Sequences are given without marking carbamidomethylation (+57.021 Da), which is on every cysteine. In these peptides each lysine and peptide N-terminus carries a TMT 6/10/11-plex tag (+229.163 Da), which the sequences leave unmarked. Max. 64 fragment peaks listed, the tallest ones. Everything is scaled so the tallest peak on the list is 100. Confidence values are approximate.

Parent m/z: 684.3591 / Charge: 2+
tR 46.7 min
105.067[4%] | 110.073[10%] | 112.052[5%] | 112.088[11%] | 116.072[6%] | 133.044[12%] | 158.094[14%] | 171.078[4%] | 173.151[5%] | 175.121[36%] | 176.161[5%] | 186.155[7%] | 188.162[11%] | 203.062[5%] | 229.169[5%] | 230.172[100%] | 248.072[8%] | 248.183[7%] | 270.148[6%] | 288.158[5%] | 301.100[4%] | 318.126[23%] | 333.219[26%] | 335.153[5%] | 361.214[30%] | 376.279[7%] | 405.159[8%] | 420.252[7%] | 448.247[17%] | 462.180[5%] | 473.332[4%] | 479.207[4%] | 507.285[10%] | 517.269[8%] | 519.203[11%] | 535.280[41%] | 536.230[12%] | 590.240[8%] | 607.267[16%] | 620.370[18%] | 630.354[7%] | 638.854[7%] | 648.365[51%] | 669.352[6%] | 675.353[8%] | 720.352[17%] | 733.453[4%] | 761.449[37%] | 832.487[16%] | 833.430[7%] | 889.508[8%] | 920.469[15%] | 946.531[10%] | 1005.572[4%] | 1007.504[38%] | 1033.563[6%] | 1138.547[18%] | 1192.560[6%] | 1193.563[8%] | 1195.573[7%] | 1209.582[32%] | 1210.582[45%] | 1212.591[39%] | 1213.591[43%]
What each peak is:
230.17  cleaved tag
648.37  b4
535.28  b3
1007.50  y10
761.45  b5
175.12  y1
361.21  b1
333.22  a1
318.13  y2-NH3
620.37  a4
720.35  y7
448.25  b2
832.49  b6
607.27  y6
920.47  y9
158.09  y1-NH3
536.23  y5
133.04  imm(C(cam))
519.20  y5-NH3
112.09  imm(R-NH3)
946.53  b8
507.29  a3
405.16  y3-NH3
889.51  b7
590.24  y6-NH3
675.35  precursor-H2O++
517.27  b3-H2O
248.07  int. SC
630.35  b4-H2O
833.43  y8
420.25  a2
270.15  int. SSI-H2O
1033.56  b9
462.18  y4-NH3
335.15  y2
288.16  int. SSI
733.45  a5
1005.57  a9
479.21  y4
Match: MSSILAGGSCR (confidence 99%)
Modified residues: only the fixed ones | Chemical formula: C52[13C]4H99N16[15N]O18S2 | Theoretical neutral mass: 1366.6900 Da | Error: +10.0 ppm | Bonds covered: 10 of 10 | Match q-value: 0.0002 | Measured neutral mass: 1366.704 Da | Order not fixed by the main ion series: none

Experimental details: Sample details: organism: Mus musculus; material: skin; treatment: vehicle (propylene glycol, ethanol, water); time: 1 week; fraction: 4. Digestion: trypsin. Spectra were recorded on Q Exactive using HCD fragmentation.